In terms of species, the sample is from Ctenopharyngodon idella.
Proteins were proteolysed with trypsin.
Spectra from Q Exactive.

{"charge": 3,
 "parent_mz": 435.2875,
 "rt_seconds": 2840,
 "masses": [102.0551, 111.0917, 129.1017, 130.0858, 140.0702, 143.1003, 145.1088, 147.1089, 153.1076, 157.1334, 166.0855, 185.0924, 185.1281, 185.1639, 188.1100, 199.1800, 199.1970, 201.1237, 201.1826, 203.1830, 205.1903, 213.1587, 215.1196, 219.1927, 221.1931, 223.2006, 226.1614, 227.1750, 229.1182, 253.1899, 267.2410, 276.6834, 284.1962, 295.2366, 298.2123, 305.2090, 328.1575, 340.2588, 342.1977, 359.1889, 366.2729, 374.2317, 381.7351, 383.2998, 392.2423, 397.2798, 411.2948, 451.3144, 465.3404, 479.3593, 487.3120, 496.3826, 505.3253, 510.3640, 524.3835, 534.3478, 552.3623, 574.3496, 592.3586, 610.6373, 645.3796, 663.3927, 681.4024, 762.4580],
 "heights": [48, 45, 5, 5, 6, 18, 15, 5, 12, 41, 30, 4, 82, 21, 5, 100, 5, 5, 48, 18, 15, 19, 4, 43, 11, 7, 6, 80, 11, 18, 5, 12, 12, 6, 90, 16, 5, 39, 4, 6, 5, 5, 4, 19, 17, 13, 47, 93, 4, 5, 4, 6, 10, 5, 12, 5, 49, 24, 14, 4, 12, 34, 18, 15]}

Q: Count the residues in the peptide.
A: A total of 9 residues.

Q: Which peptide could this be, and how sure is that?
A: LLLALVETK(itraq8)
Conf.: 99%
Alternatives: nothing close

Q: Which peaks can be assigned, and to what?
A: 102.0551 is E immonium, 199.1800 is a2, 226.1614 is y1(2+), 227.1750 is b2, 276.6834 is y2(2+), 284.1962 is ALV internal, 298.2123 is LLA internal, 305.2090 is tag ion, 340.2588 is b3, 342.1977 is LVE internal, 381.7351 is y4-H2O(2+), 383.2998 is a4, 397.2798 is LALV internal, 411.2948 is b4, 451.3144 is y1, 496.3826 is a5, 524.3835 is b5, 534.3478 is y2-H2O, 552.3623 is y2, 663.3927 is y3-H2O, 681.4024 is y3, 762.4580 is y4-H2O

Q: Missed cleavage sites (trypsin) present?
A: No.

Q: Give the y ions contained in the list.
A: y1, y2 and y3.

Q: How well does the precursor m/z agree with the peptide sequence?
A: Calculation gives m/z 435.2883, hence an error of -1.7 ppm.